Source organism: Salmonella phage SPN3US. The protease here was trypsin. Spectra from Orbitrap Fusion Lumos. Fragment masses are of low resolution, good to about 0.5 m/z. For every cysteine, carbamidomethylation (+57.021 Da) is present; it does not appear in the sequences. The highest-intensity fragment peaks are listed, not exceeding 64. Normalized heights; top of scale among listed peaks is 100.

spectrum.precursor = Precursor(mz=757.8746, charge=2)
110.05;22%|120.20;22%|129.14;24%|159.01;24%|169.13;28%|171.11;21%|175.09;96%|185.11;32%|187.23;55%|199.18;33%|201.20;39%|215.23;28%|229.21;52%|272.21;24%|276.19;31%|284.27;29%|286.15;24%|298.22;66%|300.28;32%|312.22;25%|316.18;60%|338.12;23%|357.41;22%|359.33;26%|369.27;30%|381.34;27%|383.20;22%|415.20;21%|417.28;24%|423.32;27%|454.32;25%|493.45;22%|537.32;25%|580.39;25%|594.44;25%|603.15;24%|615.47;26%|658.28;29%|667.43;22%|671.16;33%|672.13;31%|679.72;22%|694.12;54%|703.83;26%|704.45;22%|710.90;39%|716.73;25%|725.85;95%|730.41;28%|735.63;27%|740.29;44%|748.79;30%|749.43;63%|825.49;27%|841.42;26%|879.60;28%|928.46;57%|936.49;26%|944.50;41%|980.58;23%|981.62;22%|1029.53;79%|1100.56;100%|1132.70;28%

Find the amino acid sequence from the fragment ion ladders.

Neutral precursor mass: 1513.735 Da, from m/z 757.8746 at charge 2+.

y ladder from the C-terminus, baseline water + proton = 19.018:
y1 175.09: +156.07 = R
y2 338.12: +163.03 = Y
y4 580.39: +242.27 = a gap, perhaps E + L/I, or K/Q + N
y5 667.43: +87.04 = S
y7 841.42: +173.99 = maybe S + S
y8 928.46: +87.04 = S
y9 1029.53: +101.07 = T
y10 1100.56: +71.03 = A
From the final y ion to the full peptide (MH+): 414.18 = a gap, left open

The b series is read from the N-terminus and starts from a proton (1.007):
b2 229.21: +228.20 = a gap, perhaps D + L/I, or E + V, or M + P, or N + N
b3 316.18: +86.97 = S
b4 415.20: +99.02 = V

What the steps support is [gap 228.20]SVATS[gap 173.99]S[gap 242.27]YR; they leave the rest open.

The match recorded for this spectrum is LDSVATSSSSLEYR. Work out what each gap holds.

228.20: LD, 228.111 by calculation
173.99: SS, 174.064 by calculation
242.27: LE, 242.127 by calculation
Whole peptide: calculated 1513.726 Da, measured 1513.735.

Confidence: 99%
Assignments: 1100.56 y10, 175.09 y1, 1029.53 y9, 298.22 b3-H2O, 316.18 b3, 928.46 y8, 229.21 b2, 201.20 a2, 748.79 p-H2O++, 841.42 y7, 580.39 y4, 338.12 y2, 667.43 y5, 415.20 b4